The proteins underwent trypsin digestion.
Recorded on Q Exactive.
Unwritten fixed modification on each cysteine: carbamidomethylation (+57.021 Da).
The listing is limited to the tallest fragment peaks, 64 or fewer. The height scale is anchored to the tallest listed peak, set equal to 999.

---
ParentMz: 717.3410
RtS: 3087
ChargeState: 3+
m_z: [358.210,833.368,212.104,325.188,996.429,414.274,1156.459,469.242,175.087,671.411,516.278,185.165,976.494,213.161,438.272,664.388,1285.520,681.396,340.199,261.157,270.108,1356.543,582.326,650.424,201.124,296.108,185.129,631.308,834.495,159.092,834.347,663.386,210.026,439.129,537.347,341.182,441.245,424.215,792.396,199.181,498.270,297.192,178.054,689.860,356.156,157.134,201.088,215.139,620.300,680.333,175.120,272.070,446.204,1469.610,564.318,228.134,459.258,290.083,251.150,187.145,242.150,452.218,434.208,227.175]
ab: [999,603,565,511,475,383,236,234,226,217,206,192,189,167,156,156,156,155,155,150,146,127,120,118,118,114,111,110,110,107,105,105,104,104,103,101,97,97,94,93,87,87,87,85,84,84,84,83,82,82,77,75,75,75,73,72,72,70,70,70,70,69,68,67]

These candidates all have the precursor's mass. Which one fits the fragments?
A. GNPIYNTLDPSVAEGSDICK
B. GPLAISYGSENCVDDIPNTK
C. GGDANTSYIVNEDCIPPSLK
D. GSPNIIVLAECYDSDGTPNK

Select D (GSPNIIVLAECYDSDGTPNK).

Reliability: secure, 99%
Assigned peaks: 261.16 y2, 358.21 y3, 459.26 y4, 516.28 y5, 631.31 y6, 833.37 y8, 996.43 y9, 1156.46 y10, 1356.54 y12, 356.16 b4, 469.24 b5, 582.33 b6, 681.40 b7, 340.20 y3-H2O, 341.18 y3-NH3, 441.25 y4-H2O, 498.27 y5-H2O, 452.22 b5-NH3, 564.32 b6-H2O, 663.39 b7-H2O, 157.13 internal-LA-CO, 185.13 internal-LA, 185.17 internal-IV-CO, 199.18 internal-II-CO, 201.09 internal-AE, 212.10 internal-PN, 213.16 internal-IV, 227.18 internal-II, 228.13 internal-NI, 272.07 internal-EC-H2O, 290.08 internal-EC, 325.19 internal-PNI, 438.27 internal-PNII, 439.13 internal-CYD, 650.42 internal-PNIIVL